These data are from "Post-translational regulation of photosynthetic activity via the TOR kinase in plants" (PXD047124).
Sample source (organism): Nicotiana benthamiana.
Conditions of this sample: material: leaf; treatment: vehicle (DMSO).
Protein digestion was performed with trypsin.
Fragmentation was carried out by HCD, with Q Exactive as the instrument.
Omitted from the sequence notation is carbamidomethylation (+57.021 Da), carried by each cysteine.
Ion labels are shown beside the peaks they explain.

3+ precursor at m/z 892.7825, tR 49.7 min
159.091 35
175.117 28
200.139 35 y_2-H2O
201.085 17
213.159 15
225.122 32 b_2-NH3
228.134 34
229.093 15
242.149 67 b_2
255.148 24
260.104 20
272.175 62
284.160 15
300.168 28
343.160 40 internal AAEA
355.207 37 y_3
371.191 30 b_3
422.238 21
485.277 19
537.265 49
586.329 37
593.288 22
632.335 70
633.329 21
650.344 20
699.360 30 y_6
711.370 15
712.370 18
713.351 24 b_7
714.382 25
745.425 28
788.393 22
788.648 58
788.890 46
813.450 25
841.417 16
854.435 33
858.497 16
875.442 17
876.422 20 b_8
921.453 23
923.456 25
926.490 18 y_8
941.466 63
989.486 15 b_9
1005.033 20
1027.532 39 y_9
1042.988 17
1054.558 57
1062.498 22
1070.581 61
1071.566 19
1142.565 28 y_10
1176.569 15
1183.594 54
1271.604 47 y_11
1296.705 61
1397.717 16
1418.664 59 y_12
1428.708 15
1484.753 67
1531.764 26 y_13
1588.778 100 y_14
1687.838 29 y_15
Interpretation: LQEAAEAYLVGLFEDTNLCAIHAK, 99%
Modifications: only the fixed ones
Molecular formula: C119H186N30O38S
Precursor mass error: -0.3 ppm
Share of listed intensity explained: 32%
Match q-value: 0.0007
Measured neutral mass: 2675.326 Da
Specificity: one end was not made by the enzyme
Residues the ladder does not order: L1-Q2, A4-A7, N17-L18, C19-I21, H22-K24